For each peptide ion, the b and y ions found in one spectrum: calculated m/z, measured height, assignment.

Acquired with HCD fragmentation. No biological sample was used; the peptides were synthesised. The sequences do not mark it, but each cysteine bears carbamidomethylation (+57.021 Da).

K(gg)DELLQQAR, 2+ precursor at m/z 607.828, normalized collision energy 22
<pre>
175.119 | 250 y1
246.156 | 340 y2
358.172 | 540 b2
374.215 | 550 y3
485.254 | 30 b7++
487.215 | 340 b3
502.273 | 1000 y4
600.299 | 620 b4
615.357 | 980 y5
713.383 | 570 b5
728.441 | 550 y6
841.441 | 260 b6
857.484 | 940 y7
969.500 | 170 b7
972.511 | 350 y8
1040.537 | 120 b8
</pre>

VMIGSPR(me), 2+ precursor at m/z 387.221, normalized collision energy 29
<pre>
189.135 | 190 y1
231.116 | 170 b2
286.187 | 40 y2
373.219 | 40 y3
430.241 | 580 y4
543.325 | 1000 y5
674.365 | 210 y6
</pre>

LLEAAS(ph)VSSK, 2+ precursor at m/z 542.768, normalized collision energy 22
<pre>
147.113 | 30 y1
227.175 | 790 b2
234.145 | 30 y2
329.644 | 10 y6++
356.218 | 210 b3
427.255 | 110 b4
429.684 | 50 y8++
486.226 | 110 y9++
498.292 | 70 b5
587.244 | 190 y5
658.281 | 260 y6
729.318 | 420 y7
858.360 | 1000 y8
971.445 | 140 y9
</pre>

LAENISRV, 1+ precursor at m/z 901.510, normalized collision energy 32
<pre>
185.128 | 190 b2
274.187 | 90 y2
314.171 | 220 b3
361.219 | 130 y3
428.214 | 770 b4
474.303 | 100 y4
541.298 | 410 b5
588.346 | 1000 y5
628.330 | 80 b6
717.389 | 60 y6
784.431 | 500 b7
788.426 | 40 y7
</pre>

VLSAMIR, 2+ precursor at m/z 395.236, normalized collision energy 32
<pre>
175.119 | 150 y1
213.160 | 100 b2
288.203 | 30 y2
419.243 | 60 y3
490.281 | 90 y4
577.313 | 1000 y5
690.397 | 180 y6
</pre>

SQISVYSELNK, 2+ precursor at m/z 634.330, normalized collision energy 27
<pre>
147.113 | 20 y1
216.098 | 1000 b2
261.156 | 60 y2
329.182 | 160 b3
374.240 | 50 y3
416.214 | 40 b4
503.282 | 30 y4
515.282 | 10 b5
526.785 | 10 y9++
590.314 | 120 y5
753.378 | 350 y6
852.446 | 150 y7
939.478 | 700 y8
1052.562 | 480 y9
</pre>

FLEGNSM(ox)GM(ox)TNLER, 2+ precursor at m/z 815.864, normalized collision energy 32
<pre>
175.119 | 370 y1
261.160 | 1000 b2
304.162 | 370 y2
390.202 | 140 b3
417.246 | 240 y3
447.224 | 50 b4
492.218 | 40 y8++
531.289 | 320 y4
535.734 | 100 y9++
561.267 | 50 b5
592.755 | 20 y10++
621.266 | 40 y11++
632.336 | 470 y5
648.299 | 40 b6
685.787 | 50 y12++
742.329 | 40 y13++
779.372 | 120 y6
836.393 | 670 y7
983.428 | 200 y8
1070.460 | 240 y9
1184.503 | 100 y10
1241.525 | 290 y11
1370.568 | 190 y12
</pre>

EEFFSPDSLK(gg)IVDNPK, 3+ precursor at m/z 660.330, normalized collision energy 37
<pre>
147.113 | 160 y1
244.166 | 760 y2
259.092 | 480 b2
358.208 | 390 y3
406.161 | 60 b3
464.267 | 80 y7++
473.235 | 420 y4
520.809 | 50 y8++
572.304 | 770 y5
670.364 | 450 y11++
685.388 | 1000 y6
713.880 | 100 y12++
927.526 | 480 y7
1040.610 | 90 y8
1127.642 | 200 y9
1242.669 | 180 y10
1339.722 | 90 y11
</pre>

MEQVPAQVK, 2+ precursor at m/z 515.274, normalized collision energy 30
<pre>
147.113 | 60 y1
246.181 | 30 y2
261.090 | 220 b2
271.668 | 90 y5++
374.240 | 30 y3
385.232 | 10 y7++
389.149 | 350 b3
445.277 | 40 y4
488.217 | 50 b4
542.330 | 1000 y5
641.398 | 270 y6
769.457 | 230 y7
898.499 | 110 y8
</pre>

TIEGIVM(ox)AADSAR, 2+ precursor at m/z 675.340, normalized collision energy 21
<pre>
175.119 | 40 y1
215.139 | 470 b2
246.156 | 30 y2
333.188 | 90 y3
344.182 | 220 b3
401.203 | 230 b4
418.700 | 50 y8++
448.215 | 170 y4
475.242 | 20 y9++
503.753 | 40 y10++
514.287 | 250 b5
519.252 | 160 y5
568.274 | 1000 y11++
590.289 | 260 y6
613.356 | 110 b6
624.816 | 50 y12++
737.325 | 450 y7
760.391 | 60 b7
831.428 | 40 b8
836.393 | 860 y8
902.465 | 40 b9
949.477 | 90 y9
1006.499 | 380 y10
1017.492 | 40 b10
1104.524 | 10 b11
1135.541 | 450 y11
</pre>

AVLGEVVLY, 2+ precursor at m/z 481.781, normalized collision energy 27
<pre>
171.113 | 150 b2
182.081 | 1000 y1
284.197 | 30 b3
295.165 | 330 y2
470.261 | 190 b5
569.329 | 440 b6
668.398 | 290 b7
781.482 | 80 b8
792.450 | 40 y7
</pre>